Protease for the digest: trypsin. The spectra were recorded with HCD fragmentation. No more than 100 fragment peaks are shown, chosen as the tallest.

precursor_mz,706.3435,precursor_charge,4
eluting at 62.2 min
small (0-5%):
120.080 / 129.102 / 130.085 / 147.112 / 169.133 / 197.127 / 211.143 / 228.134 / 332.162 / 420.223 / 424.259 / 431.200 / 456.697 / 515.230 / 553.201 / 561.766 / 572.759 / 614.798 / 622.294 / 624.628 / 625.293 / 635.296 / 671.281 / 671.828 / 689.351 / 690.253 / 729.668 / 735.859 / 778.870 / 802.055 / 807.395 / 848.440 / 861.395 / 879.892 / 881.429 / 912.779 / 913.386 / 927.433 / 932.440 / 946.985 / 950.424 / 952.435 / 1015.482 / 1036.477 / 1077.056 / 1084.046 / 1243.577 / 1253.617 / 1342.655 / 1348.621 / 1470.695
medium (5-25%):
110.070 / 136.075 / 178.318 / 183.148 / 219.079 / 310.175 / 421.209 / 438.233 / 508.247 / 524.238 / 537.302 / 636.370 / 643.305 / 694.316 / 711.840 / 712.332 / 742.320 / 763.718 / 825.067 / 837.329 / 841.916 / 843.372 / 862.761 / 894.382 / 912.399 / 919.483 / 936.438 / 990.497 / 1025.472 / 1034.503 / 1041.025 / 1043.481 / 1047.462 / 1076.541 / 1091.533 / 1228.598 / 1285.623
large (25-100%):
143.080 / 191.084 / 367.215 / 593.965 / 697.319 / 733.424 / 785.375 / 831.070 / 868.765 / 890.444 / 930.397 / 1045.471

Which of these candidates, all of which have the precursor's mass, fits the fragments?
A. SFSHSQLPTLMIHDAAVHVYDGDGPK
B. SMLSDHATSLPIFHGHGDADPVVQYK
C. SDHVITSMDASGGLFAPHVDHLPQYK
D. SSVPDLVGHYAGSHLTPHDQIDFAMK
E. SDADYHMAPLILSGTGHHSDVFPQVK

B = SMLSDHATSLPIFHGHGDADPVVQYK. How many b and y ions match? 3 for A, 41 for B, 4 for C, 2 for D and 4 for E.

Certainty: near certain
Interpreted peaks:
110.07  imm. H
120.08  imm. F
129.10  y1-H2O
130.09  y1-NH3
136.08  imm. Y
147.11  y1
169.13  int PV-CO
183.15  int LP-CO
191.08  a2
197.13  int PV
211.14  int LP
219.08  b2
228.13  int VQ
310.18  y2
332.16  b3
367.22  y6++
420.22  y3-H2O
421.21  y3-NH3
438.23  y3
456.70  b9-H2O++
537.30  y4
561.77  b11-H2O++
593.97  y16+++
614.80  y11++
635.30  b18+++
636.37  y5
643.31  y12++
671.28  b6
689.35  int PIFHGH
697.32  b20+++
711.84  y13++
729.67  b21+++
733.42  y6
742.32  b7
763.72  y21+++
785.38  y14++
802.06  y22+++
831.07  y23+++
841.92  y15++
843.37  b8
848.44  y7
868.77  y24+++
881.43  y16-H2O++
890.44  y16++
919.48  y8
930.40  b9
946.99  y17++
952.44  b18++
990.50  y18++
1015.48  a10
1025.47  b10-H2O
1034.50  y9
1036.48  b20-H2O++
1041.03  y19++
1043.48  b10
1045.47  b20++
1076.54  y20++
1091.53  y10
1228.60  y11
1253.62  b12
1285.62  y12